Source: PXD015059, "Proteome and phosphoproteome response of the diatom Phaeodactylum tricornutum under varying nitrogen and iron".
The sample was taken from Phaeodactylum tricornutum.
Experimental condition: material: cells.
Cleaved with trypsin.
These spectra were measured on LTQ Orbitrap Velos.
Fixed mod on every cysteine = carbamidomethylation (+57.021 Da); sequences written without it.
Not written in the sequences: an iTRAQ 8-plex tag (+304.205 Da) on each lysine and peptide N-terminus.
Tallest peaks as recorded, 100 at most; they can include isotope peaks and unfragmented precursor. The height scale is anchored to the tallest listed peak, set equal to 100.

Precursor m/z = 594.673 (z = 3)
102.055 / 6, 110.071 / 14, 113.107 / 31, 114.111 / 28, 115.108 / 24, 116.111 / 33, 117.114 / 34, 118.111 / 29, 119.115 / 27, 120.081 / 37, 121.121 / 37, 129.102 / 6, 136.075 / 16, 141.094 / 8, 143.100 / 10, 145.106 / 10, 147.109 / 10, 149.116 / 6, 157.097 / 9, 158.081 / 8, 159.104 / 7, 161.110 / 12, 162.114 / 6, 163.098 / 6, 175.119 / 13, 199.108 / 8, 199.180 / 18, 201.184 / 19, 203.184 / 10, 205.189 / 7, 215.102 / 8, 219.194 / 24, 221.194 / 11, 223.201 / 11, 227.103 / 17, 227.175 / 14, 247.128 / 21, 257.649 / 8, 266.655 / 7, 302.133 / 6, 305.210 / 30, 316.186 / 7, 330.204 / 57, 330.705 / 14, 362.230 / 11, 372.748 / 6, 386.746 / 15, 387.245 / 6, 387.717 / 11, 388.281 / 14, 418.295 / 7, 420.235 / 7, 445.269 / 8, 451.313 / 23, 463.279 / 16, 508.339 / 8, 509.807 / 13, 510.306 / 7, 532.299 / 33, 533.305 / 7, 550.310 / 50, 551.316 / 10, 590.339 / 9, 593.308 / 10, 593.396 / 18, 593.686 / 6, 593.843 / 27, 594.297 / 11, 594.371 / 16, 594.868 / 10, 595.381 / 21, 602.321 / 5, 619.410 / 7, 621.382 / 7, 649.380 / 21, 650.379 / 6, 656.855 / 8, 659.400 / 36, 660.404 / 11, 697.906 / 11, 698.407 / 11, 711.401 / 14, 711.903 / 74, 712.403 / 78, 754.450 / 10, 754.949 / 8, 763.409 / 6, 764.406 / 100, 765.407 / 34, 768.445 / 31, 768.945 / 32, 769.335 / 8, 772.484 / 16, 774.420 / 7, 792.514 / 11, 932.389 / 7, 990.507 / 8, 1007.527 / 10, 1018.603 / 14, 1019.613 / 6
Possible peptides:
* GTSVDPEKLLD | very strong
Modifications: only the fixed ones; Calculated monoisotopic mass: 1781.0032 Da; Bonds covered: 8 of 10; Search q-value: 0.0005; Measured neutral mass: 1780.997 Da; Order taken from the database: P6-E7, L10-D11
Fragment ions: 102.055 = immonium E, 113.107 = reporter ion, 114.111 = reporter ion, 115.108 = reporter ion, 116.111 = reporter ion, 117.114 = reporter ion, 118.111 = reporter ion, 119.115 = reporter ion, 121.121 = reporter ion, 247.128 = y2, 302.133 = int(SVD), 305.210 = intact tag, 362.230 = b1, 445.269 = b2-H2O, 463.279 = b2, 509.807 = y6 2+, 510.306 = y6 2+ isotope, 532.299 = b3-H2O, 533.305 = b3-H2O isotope, 550.310 = b3, 551.316 = b3 isotope, 621.382 = a4, 649.380 = b4, 650.379 = b4 isotope, 659.400 = int(PEK), 660.404 = int(PEK) isotope, 711.903 = b8 2+, 712.403 = b8 2+ isotope, 764.406 = b5, 765.407 = b5 isotope, 768.445 = b9 2+, 768.945 = b9 2+ isotope, 772.484 = int(PEKL), 792.514 = y4, 990.507 = b7, 1018.603 = y6, 1019.613 = y6 isotope